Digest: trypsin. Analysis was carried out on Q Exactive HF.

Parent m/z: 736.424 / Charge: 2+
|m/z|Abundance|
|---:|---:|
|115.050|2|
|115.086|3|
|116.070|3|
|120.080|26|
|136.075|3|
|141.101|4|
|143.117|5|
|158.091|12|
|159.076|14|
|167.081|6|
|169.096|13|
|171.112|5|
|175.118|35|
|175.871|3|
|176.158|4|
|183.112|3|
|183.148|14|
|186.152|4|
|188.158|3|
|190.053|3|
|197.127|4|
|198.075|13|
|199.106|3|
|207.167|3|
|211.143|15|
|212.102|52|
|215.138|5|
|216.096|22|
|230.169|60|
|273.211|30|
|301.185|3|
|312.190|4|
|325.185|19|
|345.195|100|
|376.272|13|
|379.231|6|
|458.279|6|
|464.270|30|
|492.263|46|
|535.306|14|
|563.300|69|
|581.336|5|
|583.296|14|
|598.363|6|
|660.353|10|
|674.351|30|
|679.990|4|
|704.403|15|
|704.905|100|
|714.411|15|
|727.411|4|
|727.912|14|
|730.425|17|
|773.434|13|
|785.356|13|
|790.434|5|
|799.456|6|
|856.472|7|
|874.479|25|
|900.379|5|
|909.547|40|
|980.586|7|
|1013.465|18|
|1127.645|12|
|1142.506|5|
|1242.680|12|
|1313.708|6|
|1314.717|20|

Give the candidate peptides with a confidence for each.
1. [TMT6plex]-DFAPLTPNIVR	0.99

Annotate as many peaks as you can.
175.118 -> y1 | 598.363 -> y5 | 909.547 -> y8 | 980.586 -> y9 | 1127.645 -> y10 | 345.195 -> b1 | 492.263 -> b2 | 563.300 -> b3 | 660.353 -> b4 | 773.434 -> b5 | 874.479 -> b6 | 158.091 -> y1-17 | 581.336 -> y5-17 | 856.472 -> b6-18 | 464.270 -> a2 | 535.306 -> a3 | 727.411 -> prec-18(2+) | 727.912 -> prec-17(2+) | 141.101 -> internal AP-28 | 169.096 -> internal AP | 171.112 -> internal TP-28 | 183.148 -> internal PL-28 | 197.127 -> internal LT-18 | 199.106 -> internal TP | 211.143 -> internal PL | 212.102 -> internal PN | 215.138 -> internal LT | 312.190 -> internal PLT | 325.185 -> internal PNI | 120.080 -> imm. F | 230.169 -> whole tag

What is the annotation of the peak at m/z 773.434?
At m/z 773.434: b5, corresponding to the first 5 residues (DFAPL), charge 1+.

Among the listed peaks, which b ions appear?
b1, b2, b3, b4, b5 and b6.

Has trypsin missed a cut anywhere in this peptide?
No missed sites.

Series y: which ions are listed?
y1, y5, y8, y9 and y10.